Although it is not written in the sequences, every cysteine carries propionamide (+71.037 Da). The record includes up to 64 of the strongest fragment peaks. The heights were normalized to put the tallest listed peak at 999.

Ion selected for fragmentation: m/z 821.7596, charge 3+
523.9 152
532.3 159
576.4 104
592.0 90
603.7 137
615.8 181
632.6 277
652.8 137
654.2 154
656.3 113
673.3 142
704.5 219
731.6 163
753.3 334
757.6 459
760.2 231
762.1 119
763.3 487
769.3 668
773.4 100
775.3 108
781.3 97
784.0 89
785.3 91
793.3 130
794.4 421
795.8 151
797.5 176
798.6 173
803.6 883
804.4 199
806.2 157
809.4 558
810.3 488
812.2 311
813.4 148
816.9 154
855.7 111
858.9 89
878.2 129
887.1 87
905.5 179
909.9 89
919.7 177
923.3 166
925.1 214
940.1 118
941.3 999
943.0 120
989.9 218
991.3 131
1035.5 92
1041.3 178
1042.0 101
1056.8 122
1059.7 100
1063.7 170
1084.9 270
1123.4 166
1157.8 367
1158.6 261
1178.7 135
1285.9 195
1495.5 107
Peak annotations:
731.6 → y7
1063.7 → y10 +GKF
1178.7 → y11 +N[+0.9840]
704.5 → y14++ +GTA
762.1 → y15++ +D
905.5 → y18++ +VTS
941.3 → y19++ +A
1041.3 → y21++ +TV
1084.9 → y22++ +S
769.3 → y23+++ +H
654.2 → b7
753.3 → b8 +V
Matches:
#1 TGHSTVAVTSDGTAN[+0.9840]GKFVGIVTSR - 90%
Modified residues: deamidation on N15 | Elemental formula: C104H171N31O38 | Theoretical neutral mass: 2462.2401 Da | Intensity explained: 26% | Cleavages seen: 11 of 24 | From protein: IMP dehydrogenase (CPZ25_008460, A0A4P9C9K0) | Precursor neutral mass: 2462.257 Da | Stretches of unproven order: T1-G2, T5-V6, T9-S10, G12-A14, G16-F18, V19-R25

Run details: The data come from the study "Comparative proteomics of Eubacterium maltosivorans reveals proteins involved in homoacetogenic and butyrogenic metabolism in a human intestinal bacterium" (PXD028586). The biological material was derived from Eubacterium maltosivorans. Cells harvested at late exponential phase; in-stage-tip preparation with DTT reduction, acrylamide alkylation, on-tip trypsin digestion on C18 membranes; nanoLC-MS/MS on an LTQ-Orbitrap XL. Sample details: material: cells; time: late exponential phase. The protein sample was treated with trypsin for digestion. Fragmentation by CID. MS2 resolution: low (0.5 m/z tolerance).